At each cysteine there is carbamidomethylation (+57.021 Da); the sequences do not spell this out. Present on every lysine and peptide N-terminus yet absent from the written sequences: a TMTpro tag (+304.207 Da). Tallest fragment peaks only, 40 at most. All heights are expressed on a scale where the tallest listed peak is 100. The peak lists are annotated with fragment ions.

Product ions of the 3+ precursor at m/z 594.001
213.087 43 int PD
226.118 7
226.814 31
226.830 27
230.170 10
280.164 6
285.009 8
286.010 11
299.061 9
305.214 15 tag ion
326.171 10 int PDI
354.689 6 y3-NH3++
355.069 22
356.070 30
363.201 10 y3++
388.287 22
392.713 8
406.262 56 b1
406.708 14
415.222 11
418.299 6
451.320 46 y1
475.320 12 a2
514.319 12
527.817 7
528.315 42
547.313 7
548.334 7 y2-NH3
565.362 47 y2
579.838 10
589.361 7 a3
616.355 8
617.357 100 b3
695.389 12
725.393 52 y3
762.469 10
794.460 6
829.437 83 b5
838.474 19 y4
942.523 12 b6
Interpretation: TPNPDILCNK
Estimated probability: 99%
Molecular formula: C65[13C]14H132N16[15N]4O23S; Theoretical neutral mass: 1778.9846 Da; Backbone bonds with an ion: 7 of 9; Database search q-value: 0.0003; Stretches of unproven order: P2-N3, P4-D5

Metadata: The peptides result from digestion with trypsin. Acquisition was done on Orbitrap Fusion Lumos.